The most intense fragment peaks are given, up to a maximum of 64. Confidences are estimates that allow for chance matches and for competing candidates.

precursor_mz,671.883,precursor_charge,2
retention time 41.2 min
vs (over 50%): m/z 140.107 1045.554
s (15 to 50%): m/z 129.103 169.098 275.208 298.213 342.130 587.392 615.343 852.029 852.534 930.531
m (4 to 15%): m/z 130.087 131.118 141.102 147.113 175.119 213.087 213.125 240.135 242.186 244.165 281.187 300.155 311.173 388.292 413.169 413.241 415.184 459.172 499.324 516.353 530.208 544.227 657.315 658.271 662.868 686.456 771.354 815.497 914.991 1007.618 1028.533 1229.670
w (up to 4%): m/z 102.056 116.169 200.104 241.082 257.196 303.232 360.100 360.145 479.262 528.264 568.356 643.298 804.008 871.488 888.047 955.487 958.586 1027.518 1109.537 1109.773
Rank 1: LK(prop)DDEVAQLKK 90%
Modified residues: propionylation on K2
Molecular formula: C59H103N15O20
Bonds covered: 10 of 10
Protein's organism: Homo sapiens
Stretches of unproven order: none
Identified fragments: 1045.554 -> y9, 615.343 -> y10^2+, 298.213 -> b2, 129.103 -> y1-H2O, 930.531 -> y8, 587.392 -> y5, 275.208 -> y2, 413.241 -> b3, 388.292 -> y3, 815.497 -> y7, 147.113 -> y1, 281.187 -> b2-NH3, 686.456 -> y6, 300.155 -> int K(prop)D, 1229.670 -> y10, 516.353 -> y4, 459.172 -> int DDEV, 242.186 -> int LK, 130.087 -> y1-NH3, 657.315 -> b5, 1028.533 -> y9-NH3, 415.184 -> int K(prop)DD, 662.868 -> p-H2O^2+, 544.227 -> int K(prop)DDE, 499.324 -> y4-NH3, 102.056 -> imm E, 528.264 -> b4, 955.487 -> b8, 200.104 -> int AQ, 257.196 -> y2-H2O

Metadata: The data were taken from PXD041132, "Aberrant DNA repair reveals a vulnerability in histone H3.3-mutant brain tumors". Organism: Homo sapiens. The sample: strain: U2OS; material: cells (histone gel bands from total extract). Proteolytic enzyme: trypsin. How were the spectra acquired? On Q Exactive HF, using HCD.